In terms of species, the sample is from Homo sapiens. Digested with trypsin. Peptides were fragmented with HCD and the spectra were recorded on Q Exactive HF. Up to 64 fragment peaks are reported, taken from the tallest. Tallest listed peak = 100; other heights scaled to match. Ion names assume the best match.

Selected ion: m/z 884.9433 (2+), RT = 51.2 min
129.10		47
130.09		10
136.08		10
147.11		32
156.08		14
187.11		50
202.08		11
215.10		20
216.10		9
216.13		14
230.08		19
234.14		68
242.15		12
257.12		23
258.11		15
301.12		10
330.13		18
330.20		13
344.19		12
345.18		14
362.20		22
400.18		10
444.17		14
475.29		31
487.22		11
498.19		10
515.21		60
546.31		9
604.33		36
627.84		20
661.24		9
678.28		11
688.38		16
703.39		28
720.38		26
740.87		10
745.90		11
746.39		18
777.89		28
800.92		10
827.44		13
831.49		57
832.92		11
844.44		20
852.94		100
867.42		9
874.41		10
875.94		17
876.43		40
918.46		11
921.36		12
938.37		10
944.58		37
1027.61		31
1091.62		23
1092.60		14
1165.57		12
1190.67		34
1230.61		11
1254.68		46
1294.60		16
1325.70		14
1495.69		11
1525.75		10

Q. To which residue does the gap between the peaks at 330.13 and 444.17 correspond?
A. The gap amounts to 114.04; the matching residue is asparagine (N) at residue mass 114.04.

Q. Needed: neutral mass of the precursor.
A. Take the m/z, subtract 1.00728, multiply what remains by 2, and you get 1767.872 Da.

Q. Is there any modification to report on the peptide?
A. Yes, modified as follows: oxidation on M7.

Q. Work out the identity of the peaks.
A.
129.10 y1-H2O
130.09 y1-NH3
136.08 immonium Y
147.11 y1
187.11 a2
202.08 int DN-CO
215.10 b2
216.10 int QS
216.13 y2-H2O
230.08 int DN
234.14 y2
242.15 int LQ
330.13 b3
344.19 y3-H2O
345.18 y3-NH3
362.20 y3
400.18 int VDNA
444.17 b4
475.29 y4
487.22 a5
498.19 b5-NH3
515.21 b5
546.31 y9^2
604.33 y5
627.84 y10^2
661.24 b6-NH3
678.28 b6
688.38 y12-CH4SO^2
703.39 y6
720.38 y12^2
745.90 y13-CH4SO^2
746.39 y13-CH4SO^2 isotope
777.89 y13^2
827.44 y14^2
831.49 y7
852.94 p-CH4SO^2
875.94 p-H2O^2
876.43 p-NH3^2
921.36 b8-NH3
938.37 b8
944.58 y8
1027.61 y9-CH4SO
1091.62 y9
1165.57 b10
1190.67 y10-CH4SO
1230.61 b11-CH4SO
1254.68 y10
1294.60 b11
1325.70 y11

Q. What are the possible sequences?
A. DVDNAYM[+15.9949]IKVELQSK (99%)

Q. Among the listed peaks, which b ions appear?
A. b2, b3, b4, b5, b6, b8, b10 and b11.

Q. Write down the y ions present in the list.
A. y1, y2, y3, y4, y5, y6, y7, y8, y9, y10, y11, y12, y13 and y14.

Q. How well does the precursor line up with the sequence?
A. Theoretical m/z 884.9429; mass error +0.4 ppm.

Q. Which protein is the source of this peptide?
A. Keratin, type II cytoskeletal 2 epidermal (KRT2, P35908), residues 288 to 302.